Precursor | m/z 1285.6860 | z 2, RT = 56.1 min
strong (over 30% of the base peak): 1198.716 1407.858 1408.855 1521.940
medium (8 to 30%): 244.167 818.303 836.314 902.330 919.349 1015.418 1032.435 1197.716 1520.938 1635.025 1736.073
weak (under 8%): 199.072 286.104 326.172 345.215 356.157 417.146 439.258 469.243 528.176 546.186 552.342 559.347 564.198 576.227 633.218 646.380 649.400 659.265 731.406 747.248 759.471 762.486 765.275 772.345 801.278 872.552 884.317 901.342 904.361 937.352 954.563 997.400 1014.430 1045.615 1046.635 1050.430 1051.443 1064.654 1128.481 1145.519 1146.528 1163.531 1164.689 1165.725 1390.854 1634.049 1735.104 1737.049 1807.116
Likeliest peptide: EMSSESNATILPIPLDLLSTLTPK (confidence 0.99)
Formula: C113H192N26O39S | Calculated monoisotopic mass: 2569.3561 Da | Protein's organism: Nitratidesulfovibrio vulgaris | Precursor neutral mass: 2569.357 Da | Order not shown by the fragments: E1-E5, S6-N7, P12-I13, P14-D16, T20-L21, P23-K24
What each peak is: y2 at 244.167; y3 at 345.215; y5 at 559.347; y6 at 646.380; y7 at 759.471; y8 at 872.552; y11 at 1197.716; y13 at 1407.858; y14 at 1520.938; b5 at 564.198; b7 at 765.275; b8 at 836.314; b9 at 937.352; b11 at 1163.531; b4-H2O at 417.146; b5-H2O at 546.186; b6-H2O at 633.218; b8-H2O at 818.303; b9-H2O at 919.349; b10-H2O at 1032.435; b11-H2O at 1145.519; internal PLD at 326.172; internal IPLD at 439.258; internal PLDLL at 552.342; b11-H2O isotope at 1146.528; y11 isotope at 1198.716; y13 isotope at 1408.855

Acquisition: Species in the dataset: Nitratidesulfovibrio vulgaris str. Hildenborough and Methanococcus maripaludis S2. The sample: material: whole cells; medium: CCMA medium, anaerobic, 37 °C; time: stationary phase. The protein sample was treated with trypsin for digestion. Spectra from Orbitrap Exploris 480, fragmentation method HCD.